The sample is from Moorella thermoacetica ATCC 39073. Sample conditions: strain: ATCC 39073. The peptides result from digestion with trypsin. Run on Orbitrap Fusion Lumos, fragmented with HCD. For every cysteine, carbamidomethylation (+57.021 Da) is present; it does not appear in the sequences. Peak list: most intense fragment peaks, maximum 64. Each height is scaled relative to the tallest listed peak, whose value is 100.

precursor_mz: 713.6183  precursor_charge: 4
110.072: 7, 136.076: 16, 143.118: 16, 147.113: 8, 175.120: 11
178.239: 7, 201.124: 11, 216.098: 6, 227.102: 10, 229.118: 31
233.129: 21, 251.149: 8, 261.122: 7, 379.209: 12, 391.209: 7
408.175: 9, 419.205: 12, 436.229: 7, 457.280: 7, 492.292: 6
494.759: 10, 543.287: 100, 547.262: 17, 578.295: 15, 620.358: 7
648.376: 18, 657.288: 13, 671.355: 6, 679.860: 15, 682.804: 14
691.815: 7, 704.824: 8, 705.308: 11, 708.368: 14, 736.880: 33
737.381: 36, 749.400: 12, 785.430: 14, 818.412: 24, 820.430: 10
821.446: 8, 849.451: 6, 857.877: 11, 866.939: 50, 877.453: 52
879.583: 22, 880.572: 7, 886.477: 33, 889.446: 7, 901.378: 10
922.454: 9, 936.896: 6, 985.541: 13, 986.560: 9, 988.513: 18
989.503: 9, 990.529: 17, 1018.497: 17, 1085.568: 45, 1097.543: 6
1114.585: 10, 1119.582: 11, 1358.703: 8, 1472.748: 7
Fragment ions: imm(H) (110.072), imm(Y) (136.076), y(1) (175.120), int VT (201.124), int EP (227.102), int EV (229.118), int PY-CO (233.129), b(2) (251.149), int PY (261.122), b(3) (379.209), b(4) (492.292), y(16)+++ (578.295), b(5) (620.358), y(6) (648.376), y(12)-NH3++ (671.355), y(12)++ (679.860), y(13)++ (708.368), y(14)++ (736.880), y(14)++ M+1 (737.381), b(6) (749.400), y(7) (785.430), y(15)++ (818.412), b(7) (820.430), y(16)++ (866.939), b(8) (877.453), y(8) (886.477), y(17)-H2O++ (922.454), y(9) (985.541), b(9) (990.529), y(10) (1114.585), b(10) (1119.582), y(12) (1358.703), y(14) (1472.748)
Leading candidate: LHQLQEAGIEPYGGPFEVTHSTTAIR
Assignment confidence: firm
Modified residues: none; Chemical formula: C127H195N35O40; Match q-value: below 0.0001